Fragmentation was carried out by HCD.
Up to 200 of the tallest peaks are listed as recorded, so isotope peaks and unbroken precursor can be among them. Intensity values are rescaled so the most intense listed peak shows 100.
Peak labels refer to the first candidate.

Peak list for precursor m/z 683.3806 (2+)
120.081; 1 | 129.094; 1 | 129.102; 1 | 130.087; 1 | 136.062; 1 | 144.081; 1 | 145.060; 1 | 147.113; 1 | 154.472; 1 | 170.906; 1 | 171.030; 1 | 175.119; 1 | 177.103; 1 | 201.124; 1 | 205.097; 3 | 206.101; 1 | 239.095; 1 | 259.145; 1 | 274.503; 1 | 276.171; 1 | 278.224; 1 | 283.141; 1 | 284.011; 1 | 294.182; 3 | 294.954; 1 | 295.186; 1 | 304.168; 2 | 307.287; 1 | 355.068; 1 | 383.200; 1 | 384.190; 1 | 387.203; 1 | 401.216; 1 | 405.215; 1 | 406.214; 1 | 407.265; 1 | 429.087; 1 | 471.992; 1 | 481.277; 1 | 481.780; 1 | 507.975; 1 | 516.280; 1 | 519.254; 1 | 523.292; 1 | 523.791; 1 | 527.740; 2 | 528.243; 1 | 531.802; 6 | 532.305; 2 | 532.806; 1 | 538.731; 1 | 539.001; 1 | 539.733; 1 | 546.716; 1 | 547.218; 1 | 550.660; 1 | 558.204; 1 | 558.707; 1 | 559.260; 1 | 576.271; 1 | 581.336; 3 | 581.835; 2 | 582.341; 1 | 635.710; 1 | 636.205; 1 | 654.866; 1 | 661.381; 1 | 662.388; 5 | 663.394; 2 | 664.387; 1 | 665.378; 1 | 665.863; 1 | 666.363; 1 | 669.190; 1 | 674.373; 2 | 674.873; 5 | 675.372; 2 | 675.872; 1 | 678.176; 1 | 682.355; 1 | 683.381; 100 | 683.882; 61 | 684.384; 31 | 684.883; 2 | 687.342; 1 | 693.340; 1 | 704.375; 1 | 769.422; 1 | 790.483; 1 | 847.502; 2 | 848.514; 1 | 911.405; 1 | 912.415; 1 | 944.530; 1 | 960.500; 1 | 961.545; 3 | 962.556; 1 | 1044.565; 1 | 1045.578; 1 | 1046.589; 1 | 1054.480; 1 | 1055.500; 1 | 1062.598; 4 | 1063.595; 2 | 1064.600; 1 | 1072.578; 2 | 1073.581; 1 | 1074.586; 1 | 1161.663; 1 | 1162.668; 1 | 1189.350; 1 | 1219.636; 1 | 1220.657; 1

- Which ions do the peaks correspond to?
  y1 at 147.11, y2 at 294.18, y3 at 407.27, y6 at 662.39, y7 at 790.48, y8 at 847.50, y9 at 961.55, y9++ at 481.28, y10 at 1062.60, y10++ at 531.80, y11 at 1161.66, y11++ at 581.34, y12++ at 654.87, b2 at 205.10, b3 at 304.17, b4 at 405.22, b5 at 519.25, b6 at 576.27, b7 at 704.38, b8++ at 401.22, b11 at 1072.58, b12 at 1219.64, y1-H2O at 129.10, y1-NH3 at 130.09, y9-NH3 at 944.53, y10-NH3 at 1045.58, y10-NH3++ at 523.29, b4-H2O at 387.20, b7-NH3 at 687.34, a2 at 177.10, a3 at 276.17, p-H2O++ at 674.37, p-NH3++ at 674.87, p++ at 683.38, internal-VT at 201.12, internal-PSAIF at 516.28, imm. F at 120.08, b2 isotope at 206.10, y2 isotope at 295.19, b4 isotope at 406.21, y9++ isotope at 481.78, y10-NH3++ isotope at 523.79, y10++ isotope at 532.31, y10++ 2nd isotope at 532.81, y11++ isotope at 581.84, y11++ 2nd isotope at 582.34, y6 isotope at 663.39, p-NH3++ isotope at 675.37, p-NH3++ 2nd isotope at 675.87, p++ isotope at 683.88, p++ 2nd isotope at 684.38, p++ 3rd isotope at 684.88, y9 isotope at 962.56, y10-NH3 isotope at 1046.59, y10 isotope at 1063.60, y10 2nd isotope at 1064.60, b11 isotope at 1073.58, b11 2nd isotope at 1074.59, y11 isotope at 1162.67

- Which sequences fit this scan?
  * GFVTNGKPSAIFK, probability 0.99

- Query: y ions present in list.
  y1, y2, y3, y6, y7, y8, y9, y10, y11 and y12.